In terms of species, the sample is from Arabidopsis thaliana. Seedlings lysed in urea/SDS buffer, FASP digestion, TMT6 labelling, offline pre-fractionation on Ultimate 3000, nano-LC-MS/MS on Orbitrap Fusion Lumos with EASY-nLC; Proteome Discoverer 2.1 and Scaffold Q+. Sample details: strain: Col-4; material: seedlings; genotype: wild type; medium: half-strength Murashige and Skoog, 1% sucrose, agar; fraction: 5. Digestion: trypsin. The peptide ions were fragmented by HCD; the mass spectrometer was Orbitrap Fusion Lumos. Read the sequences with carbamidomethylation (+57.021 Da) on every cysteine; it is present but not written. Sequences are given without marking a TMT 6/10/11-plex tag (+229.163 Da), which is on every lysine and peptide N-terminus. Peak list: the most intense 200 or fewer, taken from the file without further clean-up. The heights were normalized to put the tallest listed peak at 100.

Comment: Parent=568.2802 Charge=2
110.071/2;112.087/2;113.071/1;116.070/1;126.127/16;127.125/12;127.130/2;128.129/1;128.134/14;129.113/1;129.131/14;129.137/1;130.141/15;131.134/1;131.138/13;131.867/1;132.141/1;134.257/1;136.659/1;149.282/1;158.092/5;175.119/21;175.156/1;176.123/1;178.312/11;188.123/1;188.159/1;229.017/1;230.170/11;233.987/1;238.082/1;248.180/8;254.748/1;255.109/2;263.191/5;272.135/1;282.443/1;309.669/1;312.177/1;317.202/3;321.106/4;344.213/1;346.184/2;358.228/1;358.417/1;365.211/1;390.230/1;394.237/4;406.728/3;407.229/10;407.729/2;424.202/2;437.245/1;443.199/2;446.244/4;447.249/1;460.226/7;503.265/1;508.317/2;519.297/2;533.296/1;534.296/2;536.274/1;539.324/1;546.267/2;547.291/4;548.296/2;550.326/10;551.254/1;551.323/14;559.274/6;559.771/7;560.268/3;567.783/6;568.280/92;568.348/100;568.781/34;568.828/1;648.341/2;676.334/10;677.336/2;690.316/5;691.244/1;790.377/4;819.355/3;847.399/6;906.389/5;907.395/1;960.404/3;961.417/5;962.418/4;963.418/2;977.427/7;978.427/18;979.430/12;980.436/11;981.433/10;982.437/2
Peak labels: 112.09 (imm. R-NH3), 126.13 (tag reporter), 127.13 (tag reporter), 127.13 (tag reporter), 128.13 (tag reporter), 128.13 (tag reporter), 129.11 (imm. R), 129.13 (tag reporter), 129.14 (tag reporter), 130.14 (tag reporter), 131.13 (tag reporter), 131.14 (tag reporter), 132.14 (tag reporter iso1), 158.09 (y1-NH3), 175.12 (y1), 176.12 (y1 iso1), 230.17 (cleaved tag), 272.14 (y2-NH3), 317.20 (b1), 346.18 (y3), 443.20 (y4-NH3), 446.24 (b2), 447.25 (b2 iso1), 460.23 (y4), 519.30 (a3), 547.29 (b3), 548.30 (b3 iso1), 559.27 (parent-H2O++), 559.77 (parent-NH3++), 560.27 (parent-NH3++ iso1), 568.28 (parent++), 568.78 (parent++ iso1), 648.34 (a4), 676.33 (b4), 677.34 (b4 iso1), 690.32 (y6), 790.38 (b5), 819.36 (y7), 847.40 (b6)
Candidate sequences:
* SETENGNR (prob. 99%)
Modifications: only the fixed ones
Formula: C41[13C]4H75N14[15N]O19
Theoretical neutral mass: 1134.5468 Da
Error: -0.9 ppm
Bonds covered: 7 of 7
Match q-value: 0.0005